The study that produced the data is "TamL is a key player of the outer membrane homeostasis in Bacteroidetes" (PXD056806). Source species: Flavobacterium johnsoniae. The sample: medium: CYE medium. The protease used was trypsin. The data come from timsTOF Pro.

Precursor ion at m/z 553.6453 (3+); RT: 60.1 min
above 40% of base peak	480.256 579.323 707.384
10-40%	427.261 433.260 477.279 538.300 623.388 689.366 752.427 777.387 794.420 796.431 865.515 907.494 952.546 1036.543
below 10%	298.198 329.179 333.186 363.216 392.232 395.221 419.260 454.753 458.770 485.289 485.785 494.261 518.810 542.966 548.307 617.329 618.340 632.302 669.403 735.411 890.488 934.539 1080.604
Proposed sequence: LGKQPVELSQVFSAR - 99%
PTMs: none; Monoisotopic mass: 1657.9152 Da; Bond coverage: 8 of 14; Protein match: Aminopeptidase (SAMN05444388_101787, A0A1M6Q3V5); Taxon: Flavobacterium johnsoniae; Neutral mass: 1657.914 Da; Residues whose order the peaks leave open: L1-Q4, P5-V6, S13-R15
Peak labels: 329.179 int. LSQ, 333.186 y3, 427.261 b4, 433.260 b8²⁺, 480.256 y4, 579.323 y5, 623.388 b6, 689.366 y6-H2O, 707.384 y6, 735.411 b7-NH3, 752.427 b7, 777.387 y7-NH3, 794.420 y7, 865.515 b8, 907.494 y8, 934.539 b9-H2O, 952.546 b9, 1036.543 y9, 1080.604 b10